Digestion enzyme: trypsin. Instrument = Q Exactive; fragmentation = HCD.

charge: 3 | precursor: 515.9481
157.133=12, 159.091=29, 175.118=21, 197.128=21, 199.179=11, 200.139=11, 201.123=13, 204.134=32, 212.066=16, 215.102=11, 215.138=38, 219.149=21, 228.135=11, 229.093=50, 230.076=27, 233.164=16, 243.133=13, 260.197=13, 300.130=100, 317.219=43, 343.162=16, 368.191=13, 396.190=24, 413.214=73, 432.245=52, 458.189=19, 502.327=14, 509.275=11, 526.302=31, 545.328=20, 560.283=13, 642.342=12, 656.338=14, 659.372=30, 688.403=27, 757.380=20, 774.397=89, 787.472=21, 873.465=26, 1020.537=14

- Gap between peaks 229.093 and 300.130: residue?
  A gap of 71.037 fits alanine (A), residue mass 71.037.

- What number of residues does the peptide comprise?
  It has 14 residues.

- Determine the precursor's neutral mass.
  1544.822 Da, which is the difference m/z − 1.00728 multiplied by 3.

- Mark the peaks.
  300.130 = b(3); 774.397 = y(7); 413.214 = b(4); 432.245 = y(4); 229.093 = b(2); 317.219 = y(3); 204.134 = y(2); 526.302 = b(5); 659.372 = y(6); 230.076 = int. DN; 873.465 = y(8); 396.190 = b(4)-NH3; 757.380 = y(7)-NH3; 545.328 = y(5); 458.189 = int. DNID; 343.162 = int. DNI; 212.066 = b(2)-NH3; 656.338 = b(6)-NH3; 1020.537 = y(9); 642.342 = y(6)-NH3; 509.275 = b(5)-NH3; 215.102 = int. VD; 228.135 = int. NI; 200.139 = int. NI-CO

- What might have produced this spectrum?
  #1 NNAIIFVDNIDLGK - high

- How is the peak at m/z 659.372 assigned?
  That's y(6) at m/z 659.372, in other words the last 6 residues (NIDLGK), charge 1+.